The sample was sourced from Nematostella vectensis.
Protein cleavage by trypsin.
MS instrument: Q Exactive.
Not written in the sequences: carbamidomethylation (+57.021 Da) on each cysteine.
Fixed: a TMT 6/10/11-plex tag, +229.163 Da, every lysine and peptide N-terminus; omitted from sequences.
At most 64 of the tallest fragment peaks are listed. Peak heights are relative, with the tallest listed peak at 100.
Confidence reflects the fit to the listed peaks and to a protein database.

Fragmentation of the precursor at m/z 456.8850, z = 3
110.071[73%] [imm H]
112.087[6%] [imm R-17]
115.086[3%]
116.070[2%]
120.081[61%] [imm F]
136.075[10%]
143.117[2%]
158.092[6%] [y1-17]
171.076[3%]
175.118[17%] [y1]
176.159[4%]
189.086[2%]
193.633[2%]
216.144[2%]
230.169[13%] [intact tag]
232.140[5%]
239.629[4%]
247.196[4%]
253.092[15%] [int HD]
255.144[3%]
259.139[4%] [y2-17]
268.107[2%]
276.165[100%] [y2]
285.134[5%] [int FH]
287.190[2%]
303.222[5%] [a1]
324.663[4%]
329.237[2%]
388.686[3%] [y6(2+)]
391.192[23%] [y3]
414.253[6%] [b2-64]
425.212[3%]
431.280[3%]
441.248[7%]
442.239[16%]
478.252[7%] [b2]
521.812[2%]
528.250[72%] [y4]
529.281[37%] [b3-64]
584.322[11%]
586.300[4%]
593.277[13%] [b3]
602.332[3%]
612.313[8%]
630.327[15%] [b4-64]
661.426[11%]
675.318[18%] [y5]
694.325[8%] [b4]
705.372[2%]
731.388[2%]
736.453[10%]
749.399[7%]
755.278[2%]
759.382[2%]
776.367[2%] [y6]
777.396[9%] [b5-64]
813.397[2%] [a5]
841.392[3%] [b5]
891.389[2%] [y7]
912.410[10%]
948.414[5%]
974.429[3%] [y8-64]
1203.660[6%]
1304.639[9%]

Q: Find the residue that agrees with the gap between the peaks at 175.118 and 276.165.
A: With a residue mass of 101.048, threonine (T) matches the gap of 101.047.

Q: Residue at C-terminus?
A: The residue is arginine (R).

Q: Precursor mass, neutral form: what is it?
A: Take the m/z, subtract 1.00728, multiply what remains by 3, and you get 1367.633 Da.

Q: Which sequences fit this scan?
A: TM[+15.9949]DTFHDTR (0.99)

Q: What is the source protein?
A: Septin (NEMVEDRAFT_v1g169560, A7SE59), residues 141 to 149.

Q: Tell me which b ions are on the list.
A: b2, b3, b4 and b5.

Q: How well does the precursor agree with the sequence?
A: With a calculated m/z of 456.8854, the error comes to -0.8 ppm.